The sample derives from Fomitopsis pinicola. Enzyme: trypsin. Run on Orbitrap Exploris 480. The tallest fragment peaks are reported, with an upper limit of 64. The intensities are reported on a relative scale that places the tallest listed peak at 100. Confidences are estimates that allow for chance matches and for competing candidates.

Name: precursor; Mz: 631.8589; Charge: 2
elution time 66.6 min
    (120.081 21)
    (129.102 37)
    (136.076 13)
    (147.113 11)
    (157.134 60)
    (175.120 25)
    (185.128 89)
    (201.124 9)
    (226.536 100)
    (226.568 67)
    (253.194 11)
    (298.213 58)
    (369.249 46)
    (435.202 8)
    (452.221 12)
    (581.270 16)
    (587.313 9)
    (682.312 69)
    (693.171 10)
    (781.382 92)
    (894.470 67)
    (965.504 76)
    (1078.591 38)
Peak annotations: y1 +R at 175.120, y3 +YN at 452.221, y4 +E at 581.270, y5 +T at 682.312, y6 +V at 781.382, y7 +L at 894.470, y8 +A at 965.504, y9 +I at 1078.591, b2 +AI at 185.128, b3 +I at 298.213, b4 +A at 369.249, y3-NH3 at 435.202, a2 at 157.134, internal-VT at 201.124, immonium Y at 136.076
Potential peptides:
1. AIIALVTEYNR (near certain)
Monoisotopic mass: 1261.7030 Da | Precursor mass error: +0.2 ppm | Matched intensity: 72% | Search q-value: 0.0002 | Residues whose order the peaks leave open: A1-I2, Y9-N10